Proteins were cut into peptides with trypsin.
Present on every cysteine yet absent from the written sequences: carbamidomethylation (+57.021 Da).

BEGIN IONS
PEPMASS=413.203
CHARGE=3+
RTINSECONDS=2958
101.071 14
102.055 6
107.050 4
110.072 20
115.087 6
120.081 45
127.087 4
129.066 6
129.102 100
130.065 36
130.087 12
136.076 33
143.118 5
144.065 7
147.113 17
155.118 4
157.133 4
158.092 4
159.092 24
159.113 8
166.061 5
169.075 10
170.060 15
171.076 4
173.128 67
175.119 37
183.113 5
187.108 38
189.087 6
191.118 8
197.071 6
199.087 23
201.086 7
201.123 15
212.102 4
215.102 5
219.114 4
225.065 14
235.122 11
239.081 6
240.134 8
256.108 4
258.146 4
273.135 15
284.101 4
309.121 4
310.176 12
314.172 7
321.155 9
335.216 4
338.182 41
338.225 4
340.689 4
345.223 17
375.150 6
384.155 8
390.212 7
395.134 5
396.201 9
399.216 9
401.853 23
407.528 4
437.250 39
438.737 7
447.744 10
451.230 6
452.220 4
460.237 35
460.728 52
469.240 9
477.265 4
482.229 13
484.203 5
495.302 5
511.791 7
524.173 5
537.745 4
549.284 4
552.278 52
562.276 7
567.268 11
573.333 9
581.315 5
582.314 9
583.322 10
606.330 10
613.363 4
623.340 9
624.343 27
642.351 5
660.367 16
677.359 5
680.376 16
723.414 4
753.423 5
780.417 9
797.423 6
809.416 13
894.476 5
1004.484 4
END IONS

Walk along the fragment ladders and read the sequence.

Precursor at m/z 413.203 and 3+, hence neutral mass 1236.587 Da.

y ladder as read from the C-terminus, with water plus a proton (19.018) as the base:
y1 175.119: +156.101 = R
y2 338.182: +163.063 = Y
y3 437.250: +99.068 = V
y4 552.278: +115.028 = D
y5 680.376: +128.098 = K
y6 809.416: +129.040 = E
From the last y ion to the whole peptide (MH+): 428.18 = a stretch of undetermined residues

Putting the steps together: <gap 428.18>EKDVYR. This is not a full sequence.

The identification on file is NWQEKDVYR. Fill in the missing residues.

The gap of 428.18 is NWQ, calculated 428.181.
The peptide's calculated mass is 1236.589 Da.

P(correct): 0.99
Fragment assignments: 101.071 [Q immonium]; 102.055 [E immonium]; 136.076 [Y immonium]; 158.092 [y1-NH3]; 159.092 [W immonium]; 175.119 [y1]; 273.135 [a2]; 284.101 [b2-NH3]; 321.155 [y2-NH3]; 338.182 [y2]; 340.689 [y5²⁺]; 396.201 [y6-H2O²⁺]; 407.528 [prec-NH3³⁺]; 437.250 [y3]; 460.237 [y7-H2O²⁺]; 460.728 [y7-NH3²⁺]; 469.240 [y7²⁺]; 552.278 [y4]; 562.276 [y8²⁺]; 680.376 [y5]; 809.416 [y6]
Probable second peptide in the scan: DVKPHSLDGLR (3+, m/z 412.89): 215.102 [b2]; 345.223 [y3]; 573.333 [y5]; 660.367 [y6]; 797.423 [y7]; 894.476 [y8]